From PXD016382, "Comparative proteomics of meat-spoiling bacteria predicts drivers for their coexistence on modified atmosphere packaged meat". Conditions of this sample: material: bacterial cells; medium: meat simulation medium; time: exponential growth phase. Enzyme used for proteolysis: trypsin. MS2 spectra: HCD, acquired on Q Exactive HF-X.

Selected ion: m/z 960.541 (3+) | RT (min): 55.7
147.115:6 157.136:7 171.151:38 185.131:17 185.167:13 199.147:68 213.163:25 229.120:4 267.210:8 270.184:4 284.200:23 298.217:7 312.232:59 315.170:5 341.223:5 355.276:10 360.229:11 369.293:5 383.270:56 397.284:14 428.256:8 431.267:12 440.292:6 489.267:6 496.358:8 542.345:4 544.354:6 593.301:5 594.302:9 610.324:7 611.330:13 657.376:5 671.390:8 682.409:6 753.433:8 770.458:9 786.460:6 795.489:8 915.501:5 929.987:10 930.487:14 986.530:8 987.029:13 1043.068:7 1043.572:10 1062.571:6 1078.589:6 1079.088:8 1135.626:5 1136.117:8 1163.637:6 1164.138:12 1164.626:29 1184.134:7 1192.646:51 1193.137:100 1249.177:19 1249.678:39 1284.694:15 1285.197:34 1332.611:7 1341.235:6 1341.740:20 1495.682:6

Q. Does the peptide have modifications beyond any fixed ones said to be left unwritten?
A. Nope.

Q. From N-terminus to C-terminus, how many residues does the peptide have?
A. The peptide has 27 residues.

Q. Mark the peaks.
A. {"y1": 147.115, "a2": 171.151, "b2": 199.147, "internal VIA": 284.200, "internal IAL": 298.217, "b3": 312.232, "a4": 355.276, "y3": 360.229, "b4": 383.270, "internal VIAL": 397.284, "y4": 431.267, "b5": 496.358, "y5": 544.354, "y7": 786.460, "b9": 795.489, "y8": 915.501, "y16++": 929.987, "y16++ M+1": 930.487, "y17++": 986.530, "y17++ M+1": 987.029, "y18++": 1043.068, "y18++ M+1": 1043.572, "y9": 1062.571, "y19++": 1078.589, "y19++ M+1": 1079.088, "y23++": 1249.177, "y23++ M+1": 1249.678, "y24++": 1284.694, "y24++ M+1": 1285.197, "y25++": 1341.235}

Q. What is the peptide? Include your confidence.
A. VVIALGGNAILRPNQEATFENQLANVK
Confidence: 99%

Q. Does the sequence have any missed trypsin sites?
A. None were missed.

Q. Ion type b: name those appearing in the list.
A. b2, b3, b4, b5 and b9.

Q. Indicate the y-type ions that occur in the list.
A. y1, y3, y4, y5, y7, y8, y9, y16, y17, y18, y19, y23, y24 and y25.

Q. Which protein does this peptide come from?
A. Carbamate kinase (arcC, A0AAW9K080, Carnobacterium maltaromaticum), residues 5 to 31.